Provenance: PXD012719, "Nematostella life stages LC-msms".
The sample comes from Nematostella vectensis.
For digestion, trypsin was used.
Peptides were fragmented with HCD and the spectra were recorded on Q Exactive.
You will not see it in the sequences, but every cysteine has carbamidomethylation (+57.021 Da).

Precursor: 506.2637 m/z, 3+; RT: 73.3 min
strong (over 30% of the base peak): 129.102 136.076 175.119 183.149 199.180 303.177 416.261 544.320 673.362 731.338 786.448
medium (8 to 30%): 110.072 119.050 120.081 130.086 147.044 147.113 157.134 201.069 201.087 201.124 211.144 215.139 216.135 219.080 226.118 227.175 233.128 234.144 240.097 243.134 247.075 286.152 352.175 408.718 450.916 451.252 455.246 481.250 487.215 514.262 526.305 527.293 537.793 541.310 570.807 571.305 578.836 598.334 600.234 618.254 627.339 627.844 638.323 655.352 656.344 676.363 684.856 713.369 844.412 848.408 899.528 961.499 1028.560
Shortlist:
1. [Acetyl]-GM[Oxidation]ENKIIELQQR 0.65
2. [Acetyl]-GM[Oxidation]ENKIIEQLQR 0.20
What each peak is, taking the likeliest candidate: 175.119 [y1], 219.080 [a2], 247.075 [b2], 286.152 [y2-NH3], 303.177 [y2], 526.305 [y4-H2O], 527.293 [y4-NH3], 544.320 [y4], 618.254 [b5], 627.339 [y10-NH3^2], 627.844 [y10-NH3^2 isotope], 655.352 [y5-H2O], 673.362 [y5], 731.338 [b6], 786.448 [y6], 899.528 [y7]